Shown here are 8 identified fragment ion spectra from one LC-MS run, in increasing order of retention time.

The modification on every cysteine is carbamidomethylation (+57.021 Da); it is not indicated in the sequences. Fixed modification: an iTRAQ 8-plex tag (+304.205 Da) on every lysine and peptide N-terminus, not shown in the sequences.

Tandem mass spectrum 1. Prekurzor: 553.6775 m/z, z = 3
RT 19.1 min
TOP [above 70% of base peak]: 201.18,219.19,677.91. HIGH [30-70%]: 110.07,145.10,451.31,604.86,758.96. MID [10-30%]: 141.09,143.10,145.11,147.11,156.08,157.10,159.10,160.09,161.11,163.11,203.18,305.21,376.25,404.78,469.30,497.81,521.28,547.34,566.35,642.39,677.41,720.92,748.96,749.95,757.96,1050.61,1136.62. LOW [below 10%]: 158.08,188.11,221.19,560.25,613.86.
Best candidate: AKEGVDK
Estimated confidence: 0.99
Species: Penaeus vannamei; Precursor neutral mass: 1658.011 Da; Residues whose order the peaks leave open: none
Annotation: y1 (451.31), y2 (566.35), y6^2 (642.39), b1 (376.25), b2^2 (404.78), b3^2 (469.30), b4^2 (497.81), b5^2 (547.34), b6^2 (604.86), tag ion (305.21)

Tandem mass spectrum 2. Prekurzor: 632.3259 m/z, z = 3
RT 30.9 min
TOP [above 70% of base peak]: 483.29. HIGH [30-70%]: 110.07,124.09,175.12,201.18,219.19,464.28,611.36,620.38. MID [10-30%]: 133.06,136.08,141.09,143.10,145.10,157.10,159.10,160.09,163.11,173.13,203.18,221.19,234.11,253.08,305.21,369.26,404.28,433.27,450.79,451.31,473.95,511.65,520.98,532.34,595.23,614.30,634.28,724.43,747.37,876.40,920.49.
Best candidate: QVTETGVELSNEER
Estimated confidence: 0.90
Precursor neutral mass: 1893.956 Da; Residues whose order the peaks leave open: T3-G6, S10-E13
Annotation: y1 (175.12), y5 (634.28), y6 (747.37), y7 (876.40), b1 (433.27), b2 (532.34), b6 (920.49)

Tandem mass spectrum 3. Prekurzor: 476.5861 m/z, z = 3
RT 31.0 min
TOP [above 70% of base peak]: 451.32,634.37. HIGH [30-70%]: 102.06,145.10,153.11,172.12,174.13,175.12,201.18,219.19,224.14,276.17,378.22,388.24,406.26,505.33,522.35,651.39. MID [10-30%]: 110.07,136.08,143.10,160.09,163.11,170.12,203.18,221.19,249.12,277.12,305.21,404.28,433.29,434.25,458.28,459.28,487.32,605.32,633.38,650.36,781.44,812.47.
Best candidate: ENQFTIDTR
Estimated confidence: 0.90
Species: Penaeus vannamei; Precursor neutral mass: 1426.736 Da; Residues whose order the peaks leave open: N2-F4, T5-D7
Annotation: y1 (175.12), y2 (276.17), y5 (605.32), b1 (434.25), a1 (406.26), E immonium (102.06)

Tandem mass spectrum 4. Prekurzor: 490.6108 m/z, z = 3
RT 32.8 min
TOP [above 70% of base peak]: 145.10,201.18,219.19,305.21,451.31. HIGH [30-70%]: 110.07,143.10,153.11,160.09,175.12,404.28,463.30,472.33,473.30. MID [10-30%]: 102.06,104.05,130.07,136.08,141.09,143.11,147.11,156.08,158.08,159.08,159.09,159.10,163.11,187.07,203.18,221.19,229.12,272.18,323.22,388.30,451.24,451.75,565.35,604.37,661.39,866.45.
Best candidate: WIGEDNK
Estimated confidence: 0.90
Species: Penaeus vannamei; Precursor neutral mass: 1468.811 Da; Residues whose order the peaks leave open: W1-I2, E4-D5
Annotation: y1 (451.31), y2 (565.35), y5 (866.45), b2 (604.37), b3 (661.39), a1 (463.30), E immonium (102.06), W immonium (159.09), tag ion (305.21)

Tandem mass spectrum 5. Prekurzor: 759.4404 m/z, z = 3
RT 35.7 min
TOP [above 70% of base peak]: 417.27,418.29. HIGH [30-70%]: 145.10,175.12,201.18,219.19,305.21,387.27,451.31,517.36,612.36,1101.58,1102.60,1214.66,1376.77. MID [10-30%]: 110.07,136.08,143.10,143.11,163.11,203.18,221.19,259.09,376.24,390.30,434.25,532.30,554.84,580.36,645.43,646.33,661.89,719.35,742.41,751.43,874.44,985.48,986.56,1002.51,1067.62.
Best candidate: EKLEDVSSSLEK
Estimated confidence: 0.90
Species: Penaeus vannamei; Precursor neutral mass: 2275.299 Da; Residues whose order the peaks leave open: K2-E4, S7-L10
Annotation: y1 (451.31), y2 (580.36), b1 (434.25), b4^2 (554.84), b5^2 (612.36), b6^2 (661.89)

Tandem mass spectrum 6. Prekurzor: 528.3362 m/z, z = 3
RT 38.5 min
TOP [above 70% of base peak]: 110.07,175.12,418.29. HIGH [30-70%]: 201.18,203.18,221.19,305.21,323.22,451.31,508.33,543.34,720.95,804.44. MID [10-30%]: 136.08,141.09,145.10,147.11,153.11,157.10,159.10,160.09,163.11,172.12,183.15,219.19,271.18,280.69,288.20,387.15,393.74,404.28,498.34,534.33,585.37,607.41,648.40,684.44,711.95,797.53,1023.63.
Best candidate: VRPELVSPIIR
Estimated confidence: 0.99
Species: Penaeus vannamei; Precursor neutral mass: 1581.987 Da; Residues whose order the peaks leave open: P3-E4, P8-I9
Annotation: y1 (175.12), y2 (288.20), y4 (498.34), y5 (585.37), y6 (684.44), y7 (797.53), y9 (1023.63), b1 (404.28), b2^2 (280.69), b4^2 (393.74), b7^2 (543.34), b9^2 (648.40), y2-NH3 (271.18), b7-H2O^2 (534.33)

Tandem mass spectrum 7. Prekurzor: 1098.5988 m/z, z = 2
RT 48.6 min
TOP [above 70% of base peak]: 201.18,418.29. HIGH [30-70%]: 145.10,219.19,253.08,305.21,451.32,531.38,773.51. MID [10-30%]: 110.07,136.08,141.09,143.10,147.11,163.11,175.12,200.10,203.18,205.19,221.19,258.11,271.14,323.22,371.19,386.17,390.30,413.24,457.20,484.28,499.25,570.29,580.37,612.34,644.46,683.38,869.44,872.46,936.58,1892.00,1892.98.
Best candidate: LLLEYTGTEYEEK
Estimated confidence: 0.99
Species: Penaeus vannamei; Precursor neutral mass: 2195.183 Da; Residues whose order the peaks leave open: Y5-E9, Y10-E12
Annotation: y1 (451.32), y4 (872.46), b1 (418.29), b2 (531.38), b3 (644.46), b4 (773.51), a1 (390.30), Y immonium (136.08)

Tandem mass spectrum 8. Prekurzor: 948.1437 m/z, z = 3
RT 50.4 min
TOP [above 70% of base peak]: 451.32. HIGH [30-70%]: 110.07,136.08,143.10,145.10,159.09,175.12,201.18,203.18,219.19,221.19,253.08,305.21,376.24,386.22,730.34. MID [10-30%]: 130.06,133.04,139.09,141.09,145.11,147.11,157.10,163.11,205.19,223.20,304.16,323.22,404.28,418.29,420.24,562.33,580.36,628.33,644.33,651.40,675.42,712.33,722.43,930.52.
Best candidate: AWIWAAHDFADEEMKEER
Estimated confidence: 0.90
Precursor neutral mass: 2841.409 Da; Residues whose order the peaks leave open: W4-D8, F9-E16
Annotation: y1 (175.12), y2 (304.16), b1 (376.24), b2 (562.33), b3 (675.42), b8^2 (628.33), y9-NH3^2 (712.33), H immonium (110.07), W immonium (159.09)

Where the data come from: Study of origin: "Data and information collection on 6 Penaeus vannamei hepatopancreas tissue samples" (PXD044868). Material from Penaeus vannamei was analysed. Conditions of this sample: material: hepatopancreas; treatment: white spot syndrome virus infection; time: 12 h post infection. The enzyme used for digestion was trypsin. MS/MS acquired on Q Exactive HF.